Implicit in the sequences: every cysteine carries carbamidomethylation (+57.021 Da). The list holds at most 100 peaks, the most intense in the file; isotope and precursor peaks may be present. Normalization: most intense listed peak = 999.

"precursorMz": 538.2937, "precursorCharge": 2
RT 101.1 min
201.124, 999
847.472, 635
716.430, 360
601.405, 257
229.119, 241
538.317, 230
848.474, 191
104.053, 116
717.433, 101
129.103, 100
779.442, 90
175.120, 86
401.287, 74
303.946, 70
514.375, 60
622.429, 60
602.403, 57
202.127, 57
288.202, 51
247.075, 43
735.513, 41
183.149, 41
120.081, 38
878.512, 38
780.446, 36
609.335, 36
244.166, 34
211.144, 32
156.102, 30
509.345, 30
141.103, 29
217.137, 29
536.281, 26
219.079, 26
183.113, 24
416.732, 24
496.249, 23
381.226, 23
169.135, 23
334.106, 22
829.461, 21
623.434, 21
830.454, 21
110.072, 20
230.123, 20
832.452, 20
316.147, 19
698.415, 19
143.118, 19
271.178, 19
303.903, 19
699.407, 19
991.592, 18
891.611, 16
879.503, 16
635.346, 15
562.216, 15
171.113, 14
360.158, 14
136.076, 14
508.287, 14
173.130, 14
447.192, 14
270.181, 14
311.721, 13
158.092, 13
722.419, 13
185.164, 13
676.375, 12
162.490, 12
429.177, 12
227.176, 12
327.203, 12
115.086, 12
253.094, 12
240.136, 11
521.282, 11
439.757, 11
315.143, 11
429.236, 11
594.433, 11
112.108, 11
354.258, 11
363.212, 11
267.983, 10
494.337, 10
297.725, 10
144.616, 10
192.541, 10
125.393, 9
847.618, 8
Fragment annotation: 104.053 is immonium M | 158.092 is y1-NH3+ | 175.120 is y1+ | 201.124 is a2+ | 202.127 is a2+ 13C | 219.079 is int MD-CO | 227.176 is int LI | 229.119 is b2+ | 230.123 is b2+ 13C | 247.075 is int MD | 271.178 is y2-NH3+ | 288.202 is y2+ | 334.106 is int MDS | 360.158 is b3+ | 401.287 is y3+ | 429.236 is int DSLI | 447.192 is int IMDS | 514.375 is y4+ | 562.216 is b5+ | 601.405 is y5+ | 698.415 is y6-H2O+ | 699.407 is y6-NH3+ | 716.430 is y6+ | 717.433 is y6+ 13C | 829.461 is y7-H2O+ | 830.454 is y7-NH3+ | 847.472 is y7+ | 848.474 is y7+ 13C
Sequence: DIMDSLILR (prob. 0.99)
Elemental formula: C46H82N12O15S; Calculated monoisotopic mass: 1074.5743 Da; Precursor error: -1.4 ppm; Share of listed intensity explained: 68%; Bonds covered: 7 of 8; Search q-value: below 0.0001; Source protein: Leucine-rich repeat-containing protein 47 (Lrrc47, Q505F5); Location: 493-501

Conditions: The sample analysed here came from Mus musculus. The sample: genotype: wild type; health: healthy. Proteolysis: trypsin. The instrument was Q Exactive HF-X, and the fragmentation method was HCD.